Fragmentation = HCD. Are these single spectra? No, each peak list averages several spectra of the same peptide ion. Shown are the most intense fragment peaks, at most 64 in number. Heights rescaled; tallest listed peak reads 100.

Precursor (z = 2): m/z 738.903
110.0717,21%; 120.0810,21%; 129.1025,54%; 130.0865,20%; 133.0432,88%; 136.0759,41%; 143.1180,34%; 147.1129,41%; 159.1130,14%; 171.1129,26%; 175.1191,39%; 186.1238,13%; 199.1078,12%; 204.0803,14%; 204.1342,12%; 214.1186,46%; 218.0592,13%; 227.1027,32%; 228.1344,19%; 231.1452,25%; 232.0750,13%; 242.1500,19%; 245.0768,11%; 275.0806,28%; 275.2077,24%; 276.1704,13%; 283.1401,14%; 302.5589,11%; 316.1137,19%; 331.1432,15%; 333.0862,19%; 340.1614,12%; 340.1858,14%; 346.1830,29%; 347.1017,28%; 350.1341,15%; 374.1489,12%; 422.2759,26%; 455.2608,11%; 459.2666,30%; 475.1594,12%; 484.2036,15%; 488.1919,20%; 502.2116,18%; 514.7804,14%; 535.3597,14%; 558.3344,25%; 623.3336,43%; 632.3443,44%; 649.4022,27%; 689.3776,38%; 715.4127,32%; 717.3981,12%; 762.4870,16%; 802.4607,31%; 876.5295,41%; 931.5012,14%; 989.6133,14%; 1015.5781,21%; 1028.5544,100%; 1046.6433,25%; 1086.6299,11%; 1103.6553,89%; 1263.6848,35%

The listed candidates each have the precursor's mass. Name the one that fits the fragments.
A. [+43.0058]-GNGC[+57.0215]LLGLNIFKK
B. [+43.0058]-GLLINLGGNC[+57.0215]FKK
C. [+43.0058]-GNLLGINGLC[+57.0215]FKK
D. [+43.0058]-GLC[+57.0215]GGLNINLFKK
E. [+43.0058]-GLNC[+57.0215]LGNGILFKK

D, sequence [+43.0058]-GLC[+57.0215]GGLNINLFKK.

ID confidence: 0.99
Labelled peaks:
y10	1103.6553
immonium C(cam)	133.0432
y1-H2O	129.1025
b2	214.1186
y11(2+)	632.3443
y1	147.1129
y7	876.5295
y11	1263.6848
int C[+57.0215]GG	275.0806
y5	649.4022
y3	422.2759
y9	1046.6433
y2	275.2077
immonium F	120.0810
y1-NH3	130.0865
b5	488.1919
int GGL	228.1344
y6	762.4870
int LC[+57.0215]G	331.1432
y8	989.6133
y4	535.3597
a2	186.1238
b3	374.1489
y10-NH3	1086.6299
int LNIN	455.2608